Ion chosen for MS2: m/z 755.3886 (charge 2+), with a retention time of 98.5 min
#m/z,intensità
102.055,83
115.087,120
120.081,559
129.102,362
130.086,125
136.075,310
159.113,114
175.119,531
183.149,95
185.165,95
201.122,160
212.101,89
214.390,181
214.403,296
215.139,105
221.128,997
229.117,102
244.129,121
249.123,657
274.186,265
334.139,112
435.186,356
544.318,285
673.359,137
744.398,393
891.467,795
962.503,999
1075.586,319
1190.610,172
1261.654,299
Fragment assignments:
  962.503 y(9)
  221.128 a(2)
  891.467 y(8)
  249.123 b(2)
  120.081 F immonium
  175.119 y(1)
  744.398 y(7)
  435.186 b(4)
  1075.586 y(10)
  1261.654 y(12)
  544.318 y(5)
  274.186 y(2)
  1190.610 y(11)
  201.122 internal DI-28
  673.359 y(6)
  334.139 internal FAD
  229.117 internal DI
  102.055 E immonium
Sequence: TFADIAFAEGNVVR
Estimated confidence: 99%
Elemental formula: C68H104N18O21; Calculated monoisotopic mass: 1508.7623 Da; Precursor mass error: +0.2 ppm; Share of listed intensity explained: 78%; Neutral mass: 1508.763 Da; Stretches of unproven order: T1-F2, G10-V12

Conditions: The proteins underwent trypsin digestion. The instrument was Q Exactive HF.